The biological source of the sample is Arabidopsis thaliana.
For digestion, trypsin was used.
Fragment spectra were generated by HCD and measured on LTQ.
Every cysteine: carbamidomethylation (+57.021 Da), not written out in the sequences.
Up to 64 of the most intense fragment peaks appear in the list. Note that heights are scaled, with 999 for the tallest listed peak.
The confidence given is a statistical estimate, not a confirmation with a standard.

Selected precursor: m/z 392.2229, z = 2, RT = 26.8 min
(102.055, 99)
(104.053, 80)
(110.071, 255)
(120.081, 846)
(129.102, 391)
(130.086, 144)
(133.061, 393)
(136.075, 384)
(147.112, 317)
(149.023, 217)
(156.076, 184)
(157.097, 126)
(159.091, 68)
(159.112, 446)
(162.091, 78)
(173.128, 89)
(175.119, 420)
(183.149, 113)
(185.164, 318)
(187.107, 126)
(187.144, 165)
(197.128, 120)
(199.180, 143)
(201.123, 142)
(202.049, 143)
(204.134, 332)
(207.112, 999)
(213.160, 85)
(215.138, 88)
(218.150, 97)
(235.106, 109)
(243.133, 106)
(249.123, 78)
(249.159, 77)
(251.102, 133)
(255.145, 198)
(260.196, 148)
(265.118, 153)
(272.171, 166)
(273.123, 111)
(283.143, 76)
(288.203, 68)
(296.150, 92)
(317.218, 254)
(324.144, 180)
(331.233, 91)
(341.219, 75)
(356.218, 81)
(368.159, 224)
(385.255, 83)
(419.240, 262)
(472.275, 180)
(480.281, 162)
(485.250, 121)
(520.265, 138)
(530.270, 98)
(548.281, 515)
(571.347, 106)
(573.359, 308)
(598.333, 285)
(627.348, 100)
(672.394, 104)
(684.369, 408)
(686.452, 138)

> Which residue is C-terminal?
Lysine, i.e. K.

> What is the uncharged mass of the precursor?
782.431 Da, obtained as 2 × (m/z − 1.00728).

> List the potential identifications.
VGFYLGK - 99%

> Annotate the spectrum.
- Imm-F, 120.081
- a(2), 129.102
- y(1)-17, 130.086
- Imm-Y, 136.075
- y(1), 147.112
- b(2), 157.097
- y(2)-17, 187.107
- y(2), 204.134
- y(3), 317.218
- internal GFY, 368.159
- y(4), 480.281
- y(5), 627.348
- y(6), 684.369

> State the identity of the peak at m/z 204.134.
Ion: y(2). m/z: 204.134. Corresponds to the last 2 residues (GK), charge 1+.

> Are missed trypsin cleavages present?
None present.

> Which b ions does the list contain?
b2.

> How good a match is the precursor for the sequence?
Referenced to the computed m/z of 392.2236, the error is -1.8 ppm.